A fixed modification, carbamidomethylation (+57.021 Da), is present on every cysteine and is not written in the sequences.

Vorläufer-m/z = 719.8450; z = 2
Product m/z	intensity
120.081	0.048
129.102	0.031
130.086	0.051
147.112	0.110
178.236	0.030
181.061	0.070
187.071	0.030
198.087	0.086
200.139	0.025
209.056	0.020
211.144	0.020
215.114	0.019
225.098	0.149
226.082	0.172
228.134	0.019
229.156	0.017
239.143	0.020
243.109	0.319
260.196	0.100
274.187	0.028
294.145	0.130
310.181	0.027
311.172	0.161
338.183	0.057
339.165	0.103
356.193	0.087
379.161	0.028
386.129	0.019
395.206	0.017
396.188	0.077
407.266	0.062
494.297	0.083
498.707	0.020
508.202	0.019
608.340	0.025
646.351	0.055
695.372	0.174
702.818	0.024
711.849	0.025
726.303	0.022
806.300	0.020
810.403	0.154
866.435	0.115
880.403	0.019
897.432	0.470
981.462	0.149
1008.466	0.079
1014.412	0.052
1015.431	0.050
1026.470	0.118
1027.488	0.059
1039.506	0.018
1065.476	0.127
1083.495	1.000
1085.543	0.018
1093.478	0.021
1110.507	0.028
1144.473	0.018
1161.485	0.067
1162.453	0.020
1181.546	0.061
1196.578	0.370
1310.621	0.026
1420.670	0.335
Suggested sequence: QNIGESDSNSFLK
Probability: 99%
Molecular formula: C60H95N17O24 | Calculated mass: 1437.6736 Da | Error: +1.3 ppm | Organism: Trichoplusia ni | Neutral mass: 1437.675 Da | Residues the ladder does not order: none
Peak labels:
120.081: Imm-F
129.102: y1-H2O
130.086: y1-NH3
147.112: y1
187.071: int GE
200.139: int NI-CO
215.114: a2
225.098: b2-H2O
226.082: b2-NH3
228.134: int NI
243.109: b2
260.196: y2
338.183: b3-H2O
339.165: b3-NH3
356.193: b3
395.206: b4-H2O
396.188: b4-NH3
407.266: y3
494.297: y4
608.340: y5
695.372: y6
726.303: b7-H2O
810.403: y7
880.403: y8-NH3
897.432: y8
1008.466: y9-H2O
1014.412: b10-H2O
1026.470: y9
1065.476: y10-H2O
1083.495: y10
1161.485: b11-H2O
1196.578: y11
1310.621: y12

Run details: The study covers Spodoptera frugiperda and Trichoplusia ni. The sample: strain: High Five; material: cells; extract: tryptic peptides, high pH reversed-phase prefractionated; method: MaxQuant Andromeda peak list, HCD FTMS. Digested with trypsin. These are deconvoluted peaks, so an ion of higher charge, the precursor included, can appear at its 1+ m/z.